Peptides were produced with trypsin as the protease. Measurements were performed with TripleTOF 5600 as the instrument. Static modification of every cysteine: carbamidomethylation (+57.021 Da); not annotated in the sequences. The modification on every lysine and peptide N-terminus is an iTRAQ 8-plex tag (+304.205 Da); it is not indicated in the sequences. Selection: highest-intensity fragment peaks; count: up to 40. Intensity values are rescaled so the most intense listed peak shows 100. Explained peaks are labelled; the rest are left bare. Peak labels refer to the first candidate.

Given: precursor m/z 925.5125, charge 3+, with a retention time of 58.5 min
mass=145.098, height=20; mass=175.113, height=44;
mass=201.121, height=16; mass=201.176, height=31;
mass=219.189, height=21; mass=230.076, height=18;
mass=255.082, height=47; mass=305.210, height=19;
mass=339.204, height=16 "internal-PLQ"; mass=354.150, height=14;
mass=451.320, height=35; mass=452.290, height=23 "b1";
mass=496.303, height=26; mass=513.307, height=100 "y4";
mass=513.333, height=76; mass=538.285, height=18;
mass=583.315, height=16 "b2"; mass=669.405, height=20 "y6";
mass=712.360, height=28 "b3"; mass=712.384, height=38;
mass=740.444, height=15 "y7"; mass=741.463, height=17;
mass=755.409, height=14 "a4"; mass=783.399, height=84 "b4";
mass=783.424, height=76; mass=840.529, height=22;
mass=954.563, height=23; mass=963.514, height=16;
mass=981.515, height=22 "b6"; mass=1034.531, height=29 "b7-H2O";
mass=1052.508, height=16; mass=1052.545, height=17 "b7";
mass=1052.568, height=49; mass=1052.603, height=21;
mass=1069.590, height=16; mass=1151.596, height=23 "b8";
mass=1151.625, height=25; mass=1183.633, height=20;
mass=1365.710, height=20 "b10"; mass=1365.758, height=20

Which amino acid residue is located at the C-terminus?
R (arginine).

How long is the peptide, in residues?
The peptide is 23 residues long.

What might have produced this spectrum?
FMEAPTAVVDILNDDVAGVPLQR
Match confidence: 99%

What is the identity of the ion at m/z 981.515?
The ion at m/z 981.515 is b6, corresponding to the first 6 residues (FMEAPT), charge 1+.